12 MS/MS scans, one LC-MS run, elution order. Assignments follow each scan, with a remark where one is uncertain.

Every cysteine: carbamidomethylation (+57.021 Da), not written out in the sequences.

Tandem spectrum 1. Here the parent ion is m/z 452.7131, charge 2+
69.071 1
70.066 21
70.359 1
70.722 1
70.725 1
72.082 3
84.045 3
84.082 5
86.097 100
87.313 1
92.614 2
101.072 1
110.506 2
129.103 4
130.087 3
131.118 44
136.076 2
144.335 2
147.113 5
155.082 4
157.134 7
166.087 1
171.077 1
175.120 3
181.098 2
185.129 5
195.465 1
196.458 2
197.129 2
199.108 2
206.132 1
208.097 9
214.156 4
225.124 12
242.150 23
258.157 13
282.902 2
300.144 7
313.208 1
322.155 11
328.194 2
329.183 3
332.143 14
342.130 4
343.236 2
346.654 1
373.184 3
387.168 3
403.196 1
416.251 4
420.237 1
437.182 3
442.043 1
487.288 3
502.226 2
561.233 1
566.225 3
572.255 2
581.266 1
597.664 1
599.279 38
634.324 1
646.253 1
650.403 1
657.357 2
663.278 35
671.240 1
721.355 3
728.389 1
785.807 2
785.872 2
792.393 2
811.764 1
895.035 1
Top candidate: LQPEDM[Oxidation]R (almost certain, 99%)
Precursor mass error: -0.4 ppm; Cleavages seen: 5 of 6; From protein: Dynein light intermediate chain (DYNC1LI2, A0A671TMC1); Neutral mass: 903.412 Da
Ion assignments:
ion	m/z
immonium P	70.066
immonium E-H2O	84.045
immonium L/I	86.097
immonium Q	101.072
y1	175.120
a2	214.156
b2-NH3	225.124
b2	242.150
y2-CH4SO	258.157
y5-CH4SO++	300.144
y2	322.155
y5++	332.143
int(PED)	342.130
y3-CH4SO	373.184
y6-H2O++	387.168
y3	437.182
y4-CH4SO	502.226
y4	566.225
y5-CH4SO	599.279
y5-NH3	646.253
y5	663.278

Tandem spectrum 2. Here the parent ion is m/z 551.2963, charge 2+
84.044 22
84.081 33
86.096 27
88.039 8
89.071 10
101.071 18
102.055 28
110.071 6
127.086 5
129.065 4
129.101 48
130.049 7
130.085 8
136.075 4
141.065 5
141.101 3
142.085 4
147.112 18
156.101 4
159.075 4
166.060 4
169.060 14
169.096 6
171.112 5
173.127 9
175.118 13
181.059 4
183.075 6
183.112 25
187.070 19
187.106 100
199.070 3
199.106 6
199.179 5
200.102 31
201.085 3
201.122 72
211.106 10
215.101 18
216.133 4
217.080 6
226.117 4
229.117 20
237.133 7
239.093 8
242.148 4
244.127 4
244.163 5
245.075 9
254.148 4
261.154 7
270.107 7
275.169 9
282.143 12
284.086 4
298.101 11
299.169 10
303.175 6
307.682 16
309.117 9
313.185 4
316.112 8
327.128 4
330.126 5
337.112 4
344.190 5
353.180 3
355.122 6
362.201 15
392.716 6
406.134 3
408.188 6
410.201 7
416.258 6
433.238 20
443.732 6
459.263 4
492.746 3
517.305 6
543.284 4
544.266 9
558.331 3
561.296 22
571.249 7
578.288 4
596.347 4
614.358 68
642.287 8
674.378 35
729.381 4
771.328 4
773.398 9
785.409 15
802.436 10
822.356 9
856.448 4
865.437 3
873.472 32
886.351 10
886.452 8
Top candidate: EVAQLQASGAK (almost certain, 99%)
Precursor mass error: -4.1 ppm; Cleavages seen: 8 of 10; From protein: THUMP domain-containing protein 1 (THUMPD1, A0A671TQC2); Neutral mass: 1100.578 Da
Ion assignments:
ion	m/z
immonium E-H2O	84.044
immonium K-NH3	84.081
immonium L/I	86.096
immonium Q	101.071
a1	102.055
y1-H2O	129.101
y1-NH3	130.085
y1	147.112
a2	201.122
b2-H2O	211.106
b2	229.117
y3	275.169
b3-H2O	282.143
int(VAQ)	299.169
int(AQL)	313.185
y4-H2O	344.190
y4	362.201
y8-H2O++	392.716
b4-H2O	410.201
y5	433.238
y6-H2O	543.284
y6-NH3	544.266
y6	561.296
y7	674.378
y8-NH3	785.409
y8	802.436
y9-NH3	856.448
y9	873.472
Likely also present: DVDEAYM[Oxidation]NK, 2+, precursor 550.73. Ions: b2 215.101, y2 261.154, b3 330.126, y3 408.188, y4 571.249, y5 642.287, y6 771.328, y7 886.351

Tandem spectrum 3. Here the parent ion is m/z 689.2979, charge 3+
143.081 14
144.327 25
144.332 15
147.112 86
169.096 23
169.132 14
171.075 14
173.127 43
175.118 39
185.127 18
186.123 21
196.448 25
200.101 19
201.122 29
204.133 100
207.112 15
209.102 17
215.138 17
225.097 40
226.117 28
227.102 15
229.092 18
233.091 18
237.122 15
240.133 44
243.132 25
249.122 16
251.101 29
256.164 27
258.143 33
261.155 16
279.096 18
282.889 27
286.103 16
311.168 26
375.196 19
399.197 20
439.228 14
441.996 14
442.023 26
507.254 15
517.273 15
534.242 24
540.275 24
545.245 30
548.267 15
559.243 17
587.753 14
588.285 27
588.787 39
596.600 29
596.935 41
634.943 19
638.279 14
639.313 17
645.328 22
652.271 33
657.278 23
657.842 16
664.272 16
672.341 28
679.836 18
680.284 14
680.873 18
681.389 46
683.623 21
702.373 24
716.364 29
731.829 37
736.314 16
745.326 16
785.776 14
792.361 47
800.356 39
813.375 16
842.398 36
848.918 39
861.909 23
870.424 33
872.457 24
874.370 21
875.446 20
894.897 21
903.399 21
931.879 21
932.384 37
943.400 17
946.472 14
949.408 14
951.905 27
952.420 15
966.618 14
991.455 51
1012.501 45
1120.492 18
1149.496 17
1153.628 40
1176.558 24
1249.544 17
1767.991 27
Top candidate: YDSTHGRYHGEVSEEDGK (almost certain, 99%)
Precursor mass error: -2.6 ppm; Cleavages seen: 13 of 17; From protein: Glyceraldehyde-3-phosphate dehydrogenase (GAPDHS, A0A671WFH9); Neutral mass: 2064.872 Da
Ion assignments:
ion	m/z
y1	147.112
y2-H2O	186.123
y2	204.133
a2	251.101
b2	279.096
b9++	559.243
b10++	587.753
y16+++	596.600
y16+++ iso1	596.935
y17+++	634.943
b11++	652.271
y6	664.272
precursor-NH3+++	683.623
y13++	731.829
b13-H2O++	736.314
b13++	745.326
y14++	800.356
b15++	874.370
b16++	931.879
y9-NH3	932.384
y17-NH3++	943.400
y9	949.408
y17++	951.905
y11	1249.544

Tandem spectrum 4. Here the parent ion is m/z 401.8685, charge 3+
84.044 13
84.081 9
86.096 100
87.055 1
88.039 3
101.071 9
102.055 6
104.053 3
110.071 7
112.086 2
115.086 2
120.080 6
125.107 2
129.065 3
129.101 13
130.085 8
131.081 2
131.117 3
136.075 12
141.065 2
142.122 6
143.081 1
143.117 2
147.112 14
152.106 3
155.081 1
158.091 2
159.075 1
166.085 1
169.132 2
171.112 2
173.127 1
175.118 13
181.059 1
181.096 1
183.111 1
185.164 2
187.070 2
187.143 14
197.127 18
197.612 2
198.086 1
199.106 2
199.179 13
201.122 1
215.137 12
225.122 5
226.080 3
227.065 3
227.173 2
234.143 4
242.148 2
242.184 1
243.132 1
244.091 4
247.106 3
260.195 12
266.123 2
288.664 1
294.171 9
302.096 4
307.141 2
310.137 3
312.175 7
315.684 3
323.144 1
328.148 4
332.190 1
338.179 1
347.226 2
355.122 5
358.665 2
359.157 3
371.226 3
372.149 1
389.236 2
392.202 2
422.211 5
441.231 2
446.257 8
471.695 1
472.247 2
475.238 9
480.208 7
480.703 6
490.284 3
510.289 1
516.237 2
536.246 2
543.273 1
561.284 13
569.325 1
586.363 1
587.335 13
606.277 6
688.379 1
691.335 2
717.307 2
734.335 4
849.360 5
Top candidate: IIQDQMYHR (almost certain, 99%)
Precursor mass error: -2.5 ppm; Cleavages seen: 7 of 8; From protein: Glycogen debranching enzyme (AGL, A0A671UFB2); Neutral mass: 1202.584 Da
Ion assignments:
ion	m/z
immonium Q-NH3	84.044
immonium L/I	86.096
immonium D	88.039
immonium Q	101.071
immonium M	104.053
immonium H	110.071
immonium R-NH3	112.086
immonium Y	136.075
y1-NH3	158.091
y1	175.118
a2	199.179
b2	227.173
y2	312.175
y5-NH3++	359.157
int(QDQ)	372.149
y3	475.238
y7-H2O++	480.208
y7-NH3++	480.703
y4	606.277
y5-NH3	717.307
y5	734.335
y6	849.360
Likely also present: ERETLEGEIK, 3+, precursor 401.88. Ions: y1 147.112, y2 260.195, y3 389.236, y4 446.257, b4 516.237, y6 688.379

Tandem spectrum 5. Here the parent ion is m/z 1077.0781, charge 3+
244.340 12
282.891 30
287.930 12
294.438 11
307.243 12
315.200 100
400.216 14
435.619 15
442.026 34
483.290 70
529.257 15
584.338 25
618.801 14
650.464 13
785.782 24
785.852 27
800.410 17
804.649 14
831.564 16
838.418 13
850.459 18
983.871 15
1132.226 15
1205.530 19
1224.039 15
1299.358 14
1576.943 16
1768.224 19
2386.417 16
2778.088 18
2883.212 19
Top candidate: AAKEESEDEDDDDEDDSEEEM[Oxidation]DTTPAPAK (highly likely, 90%)
Precursor mass error: +2.1 ppm; Cleavages seen: 7 of 28; From protein: Nucleolin (ncl, A0A671Z3U5); Neutral mass: 3228.212 Da
Ion assignments:
ion	m/z
y3	315.200
b4	400.216
y5	483.290
b5	529.257
y6	584.338
y8	800.410
y11	1205.530

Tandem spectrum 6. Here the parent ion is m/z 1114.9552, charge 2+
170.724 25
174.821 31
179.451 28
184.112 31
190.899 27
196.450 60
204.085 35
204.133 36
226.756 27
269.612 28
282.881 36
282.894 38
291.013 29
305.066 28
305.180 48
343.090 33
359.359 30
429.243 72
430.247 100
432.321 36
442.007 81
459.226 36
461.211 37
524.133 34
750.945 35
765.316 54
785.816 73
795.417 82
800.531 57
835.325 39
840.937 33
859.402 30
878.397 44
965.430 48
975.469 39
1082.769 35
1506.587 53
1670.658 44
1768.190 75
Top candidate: AAGSCLYDECHSLNGCETGK (highly likely, 90%)
Precursor mass error: +1.2 ppm; Cleavages seen: 7 of 19; From protein: Mono-ADP ribosylhydrolase 2 (macrod2, A0A671YPJ0); Neutral mass: 2227.896 Da
Ion assignments:
ion	m/z
y2	204.133
y3	305.180
y7	765.316
y14++	835.325
y8	878.397
y9	965.430
y13	1506.587

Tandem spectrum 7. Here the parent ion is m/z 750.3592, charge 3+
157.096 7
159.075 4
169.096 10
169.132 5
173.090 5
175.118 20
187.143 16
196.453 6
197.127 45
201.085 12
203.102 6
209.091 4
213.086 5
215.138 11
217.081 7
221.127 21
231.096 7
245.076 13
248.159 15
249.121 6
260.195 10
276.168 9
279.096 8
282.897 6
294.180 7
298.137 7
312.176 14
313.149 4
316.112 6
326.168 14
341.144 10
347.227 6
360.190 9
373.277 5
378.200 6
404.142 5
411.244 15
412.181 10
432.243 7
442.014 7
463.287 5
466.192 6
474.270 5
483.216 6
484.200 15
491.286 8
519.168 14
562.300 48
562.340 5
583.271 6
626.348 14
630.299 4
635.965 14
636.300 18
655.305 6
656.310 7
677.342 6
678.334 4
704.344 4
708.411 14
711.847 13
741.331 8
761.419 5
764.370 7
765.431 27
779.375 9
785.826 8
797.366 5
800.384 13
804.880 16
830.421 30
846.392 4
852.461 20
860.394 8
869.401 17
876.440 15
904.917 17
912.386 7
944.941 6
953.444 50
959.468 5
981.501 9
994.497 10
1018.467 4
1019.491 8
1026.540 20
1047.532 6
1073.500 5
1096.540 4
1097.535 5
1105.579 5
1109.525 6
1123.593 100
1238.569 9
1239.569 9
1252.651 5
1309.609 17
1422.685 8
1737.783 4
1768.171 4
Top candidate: LTEPAEGEIAEDSKTDTDSLK (almost certain, 99%)
Precursor mass error: -1.6 ppm; Cleavages seen: 14 of 20; From protein: Trafficking protein particle complex subunit 10 (TRAPPC10, A0A671W1E5); Neutral mass: 2248.056 Da
Ion assignments:
ion	m/z
a2	187.143
b2-H2O	197.127
b2	215.138
y2	260.195
int(EPA)	298.137
int(EGE)	316.112
b3-H2O	326.168
y3	347.227
int(PAEGE)	484.200
y18+++	635.965
y18+++ iso1	636.300
y12++	655.305
y6	678.334
y13++	711.847
y7	779.375
y15++	804.880
y16-H2O++	860.394
y16++	869.401
y17++	904.917
y18-NH3++	944.941
y18++	953.444
y9	994.497
y10	1109.525
y11	1238.569
y11 iso1	1239.569
y12	1309.609
y13	1422.685
y16	1737.783

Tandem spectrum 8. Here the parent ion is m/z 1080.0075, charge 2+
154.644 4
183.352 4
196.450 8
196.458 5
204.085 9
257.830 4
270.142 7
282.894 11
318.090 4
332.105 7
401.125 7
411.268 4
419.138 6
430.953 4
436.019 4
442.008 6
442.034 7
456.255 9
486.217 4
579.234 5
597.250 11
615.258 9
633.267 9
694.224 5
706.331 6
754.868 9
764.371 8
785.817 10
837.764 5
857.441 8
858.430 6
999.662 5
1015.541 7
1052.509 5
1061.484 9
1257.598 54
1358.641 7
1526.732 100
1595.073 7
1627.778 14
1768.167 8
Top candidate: TDDSLTPATPSSESNLSPSPR (highly likely, 90%)
Precursor mass error: -1.0 ppm; Cleavages seen: 8 of 20; From protein: Trichohyalin-like (LOC115581325, A0A671U6P6); Neutral mass: 2158.000 Da
Ion assignments:
ion	m/z
int(TPA)	270.142
int(DDS)	318.090
b3	332.105
b4-H2O	401.125
b4	419.138
y4	456.255
b6-H2O	615.258
b6	633.267
y15-H2O++	754.868
y8	857.441
y12	1257.598
y13	1358.641
y15	1526.732
y16	1627.778

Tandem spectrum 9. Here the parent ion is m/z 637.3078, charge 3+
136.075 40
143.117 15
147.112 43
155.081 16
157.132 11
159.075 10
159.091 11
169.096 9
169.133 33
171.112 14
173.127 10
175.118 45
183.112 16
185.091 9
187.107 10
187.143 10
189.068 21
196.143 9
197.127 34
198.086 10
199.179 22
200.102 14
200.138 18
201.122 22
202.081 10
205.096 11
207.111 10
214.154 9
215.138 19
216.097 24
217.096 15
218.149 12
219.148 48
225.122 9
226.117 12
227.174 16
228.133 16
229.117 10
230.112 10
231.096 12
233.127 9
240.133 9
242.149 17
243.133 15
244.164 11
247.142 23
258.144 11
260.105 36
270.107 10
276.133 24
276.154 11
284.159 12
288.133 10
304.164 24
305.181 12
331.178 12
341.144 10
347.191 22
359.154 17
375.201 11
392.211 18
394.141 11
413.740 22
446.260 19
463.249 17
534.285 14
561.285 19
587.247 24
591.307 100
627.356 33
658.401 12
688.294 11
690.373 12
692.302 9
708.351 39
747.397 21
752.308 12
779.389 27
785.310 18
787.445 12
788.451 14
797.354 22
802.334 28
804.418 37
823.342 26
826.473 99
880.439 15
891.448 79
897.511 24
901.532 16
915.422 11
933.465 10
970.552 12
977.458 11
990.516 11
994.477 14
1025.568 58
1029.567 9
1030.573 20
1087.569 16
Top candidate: MGAVFMDAPVSGGVGAASSAK (almost certain, 99%)
Precursor mass error: -3.0 ppm; Cleavages seen: 16 of 20; From protein: 3-hydroxyisobutyrate dehydrogenase (HIBADH, A0A671UV77); Neutral mass: 1908.902 Da
Ion assignments:
ion	m/z
y1	147.112
b2	189.068
int(GAA)	200.102
y2-H2O	200.138
y2-NH3	201.122
int(SGG)	202.081
y2	218.149
int(GAV)	228.133
int(AAS)	230.112
b3	260.105
int(PVS)	284.159
y3	305.181
int(GAVF)	375.201
y4	392.211
int(FMD)	394.141
y5	463.249
y6	534.285
y7	591.307
y8	690.373
y9	747.397
b7	752.308
y10	804.418
b8	823.342
y11	891.448
y12	990.516
y13	1087.569

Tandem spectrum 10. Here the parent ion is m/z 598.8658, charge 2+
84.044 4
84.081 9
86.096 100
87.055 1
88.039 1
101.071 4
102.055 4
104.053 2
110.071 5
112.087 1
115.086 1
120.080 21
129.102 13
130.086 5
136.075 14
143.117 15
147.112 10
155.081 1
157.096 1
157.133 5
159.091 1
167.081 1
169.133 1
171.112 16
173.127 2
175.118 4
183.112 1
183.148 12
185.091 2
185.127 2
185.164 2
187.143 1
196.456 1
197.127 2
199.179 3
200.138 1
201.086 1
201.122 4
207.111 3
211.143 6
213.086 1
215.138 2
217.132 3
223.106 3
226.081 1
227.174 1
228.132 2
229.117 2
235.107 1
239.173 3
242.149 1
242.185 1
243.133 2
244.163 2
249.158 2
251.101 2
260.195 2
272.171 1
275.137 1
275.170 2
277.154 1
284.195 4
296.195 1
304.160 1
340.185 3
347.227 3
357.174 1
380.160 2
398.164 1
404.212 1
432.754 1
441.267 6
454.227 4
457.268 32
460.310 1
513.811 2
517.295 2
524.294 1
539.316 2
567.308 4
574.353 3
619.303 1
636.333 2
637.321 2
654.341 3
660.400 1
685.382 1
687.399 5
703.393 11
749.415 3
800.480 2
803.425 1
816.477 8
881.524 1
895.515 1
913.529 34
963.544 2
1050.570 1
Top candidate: GIIPLENLSIK (almost certain, 99%)
Precursor mass error: -0.5 ppm; Cleavages seen: 9 of 10; From protein: Cytohesin 1a (CYTH1, A0A671YRR8); Neutral mass: 1195.717 Da
Ion assignments:
ion	m/z
immonium E-H2O	84.044
immonium K-NH3	84.081
immonium L/I	86.096
immonium N	87.055
immonium E	102.055
y1-H2O	129.102
y1-NH3	130.086
a2	143.117
y1	147.112
b2	171.112
int(LS-CO)	173.127
int(LS-H2O)	183.112
int(IP-CO)	183.148
int(II-CO)	199.179
int(NL-CO)	200.138
int(LS)	201.122
int(IP)	211.143
int(LE-CO)	215.138
int(II)	227.174
int(NL)	228.132
y2-H2O	242.185
int(LE)	243.133
y2	260.195
b3	284.195
int(PLE)	340.185
y3	347.227
int(LEN)	357.174
int(PLEN)	454.227
y8++	457.268
y4	460.310
y9++	513.811
int(PLENL)	567.308
y5	574.353
int(PLENLS)	654.341
y6-H2O	685.382
y6	703.393
y7	816.477
y8-H2O	895.515
y8	913.529

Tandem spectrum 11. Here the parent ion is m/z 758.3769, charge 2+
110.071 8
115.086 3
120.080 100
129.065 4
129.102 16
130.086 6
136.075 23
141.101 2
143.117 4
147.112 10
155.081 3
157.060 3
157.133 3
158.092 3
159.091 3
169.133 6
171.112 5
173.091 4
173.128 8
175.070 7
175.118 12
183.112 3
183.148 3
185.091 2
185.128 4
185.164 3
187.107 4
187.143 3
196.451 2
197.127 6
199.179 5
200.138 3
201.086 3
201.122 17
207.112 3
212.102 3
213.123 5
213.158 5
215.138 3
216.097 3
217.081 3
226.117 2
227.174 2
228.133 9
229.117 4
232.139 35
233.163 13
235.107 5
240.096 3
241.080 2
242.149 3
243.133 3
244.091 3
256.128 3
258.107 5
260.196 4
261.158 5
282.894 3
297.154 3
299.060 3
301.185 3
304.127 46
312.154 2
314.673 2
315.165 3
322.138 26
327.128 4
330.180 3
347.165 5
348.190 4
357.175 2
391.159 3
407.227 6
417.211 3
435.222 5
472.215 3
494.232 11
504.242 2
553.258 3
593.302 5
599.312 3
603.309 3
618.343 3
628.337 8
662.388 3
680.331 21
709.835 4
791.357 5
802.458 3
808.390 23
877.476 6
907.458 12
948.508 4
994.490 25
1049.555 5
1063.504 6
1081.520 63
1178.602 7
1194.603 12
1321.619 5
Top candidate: SSFISSVQSVFDGR (almost certain, 99%)
Precursor mass error: +1.8 ppm; Cleavages seen: 12 of 13; From protein: G domain-containing protein (ifi44g, A0A671V6D9); Neutral mass: 1514.739 Da
Ion assignments:
ion	m/z
immonium F	120.080
b2-H2O	157.060
y1-NH3	158.092
int(IS-CO)	173.128
b2	175.070
y1	175.118
int(IS-H2O)	183.112
int(SV)	187.107
int(VQ-CO)	200.138
int(IS)	201.122
int(SF-CO)	207.112
int(QS)	216.097
int(VQ)	228.133
y2	232.139
int(FI-CO)	233.163
int(SF)	235.107
int(FI)	261.158
int(SVQ-H2O)	297.154
b3-H2O	304.127
int(SVQ)	315.165
b3	322.138
int(SFI-H2O)	330.180
y3	347.165
int(SFI)	348.190
a4	407.227
b4-H2O	417.211
b4	435.222
y4	494.232
b5-H2O	504.242
y5	593.302
y6	680.331
y7-NH3	791.357
y7	808.390
y8	907.458
y9	994.490
y10-H2O	1063.504
y10	1081.520
y11	1194.603

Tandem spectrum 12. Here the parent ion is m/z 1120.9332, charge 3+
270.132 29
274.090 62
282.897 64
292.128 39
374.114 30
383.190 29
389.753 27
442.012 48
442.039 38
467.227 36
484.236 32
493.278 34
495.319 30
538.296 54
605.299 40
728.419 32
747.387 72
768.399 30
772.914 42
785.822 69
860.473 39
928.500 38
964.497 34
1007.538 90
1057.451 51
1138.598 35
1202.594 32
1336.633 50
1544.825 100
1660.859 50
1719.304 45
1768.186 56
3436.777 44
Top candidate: GTTLELLEAQAASGFIVDPVNNIFLTVEEAAK (about even, 60%)
Neutral mass: 3359.778 Da
Ion assignments:
ion	m/z
int(SGF)	292.128
b5-H2O	484.236
int(PVNNI)	538.296
b7	728.419
y7	747.387
y14++	772.914
y8	860.473
b9	928.500
y9	1007.538
y14	1544.825

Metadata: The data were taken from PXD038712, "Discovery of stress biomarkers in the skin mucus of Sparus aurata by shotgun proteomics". The sample under study is from Sparus aurata. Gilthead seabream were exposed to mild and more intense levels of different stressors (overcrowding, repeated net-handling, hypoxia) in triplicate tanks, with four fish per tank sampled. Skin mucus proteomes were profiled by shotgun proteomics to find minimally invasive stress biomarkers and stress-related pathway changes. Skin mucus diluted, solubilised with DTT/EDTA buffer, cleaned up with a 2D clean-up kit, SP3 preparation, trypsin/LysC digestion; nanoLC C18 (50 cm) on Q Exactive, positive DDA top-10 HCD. Sample conditions: material: skin mucus; treatment: repeated net-handling. Proteolysis: trypsin. Acquired on Q Exactive.